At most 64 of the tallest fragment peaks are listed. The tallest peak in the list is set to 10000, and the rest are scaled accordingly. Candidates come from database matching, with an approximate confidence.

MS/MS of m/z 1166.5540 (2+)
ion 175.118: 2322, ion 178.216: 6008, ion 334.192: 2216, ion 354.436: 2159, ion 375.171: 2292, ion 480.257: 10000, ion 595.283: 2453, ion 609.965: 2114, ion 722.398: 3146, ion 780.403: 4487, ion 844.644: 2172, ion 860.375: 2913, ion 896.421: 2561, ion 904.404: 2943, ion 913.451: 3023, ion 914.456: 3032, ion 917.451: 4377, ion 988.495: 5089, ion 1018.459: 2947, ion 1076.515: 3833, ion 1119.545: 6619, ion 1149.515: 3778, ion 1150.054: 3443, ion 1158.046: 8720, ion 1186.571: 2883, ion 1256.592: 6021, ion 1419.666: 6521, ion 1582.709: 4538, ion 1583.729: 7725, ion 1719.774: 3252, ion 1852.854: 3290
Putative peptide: ALLNNSHYYHMAHGKDFASR (very high, 99%)
Mods: none | Theoretical neutral mass: 2331.0967 Da | Explained intensity: 63% | Bonds covered: 11 of 19 | Neutral mass: 2331.093 Da | Order not shown by the fragments: A1-S6, G14-K15, F17-S19
Fragment ions:
175.118: y1
480.257: y4
595.283: y5
780.403: y7
917.451: y8
988.495: y9
1119.545: y10
1256.592: y11
1419.666: y12
1582.709: y13
1719.774: y14
913.451: b8
1076.515: b9
1852.854: b16
896.421: b8-NH3
1158.046: precursor-NH3 2+
914.456: b8 isotope

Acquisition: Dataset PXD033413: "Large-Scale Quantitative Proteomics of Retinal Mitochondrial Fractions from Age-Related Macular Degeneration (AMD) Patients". The specimen is from Homo sapiens. Sample details: material: retinal pigment epithelium, organelle-enriched fraction; clinical group: no AMD (Minnesota Grading System stage 1). The enzyme used for digestion was trypsin. Instrument | Orbitrap Fusion Lumos.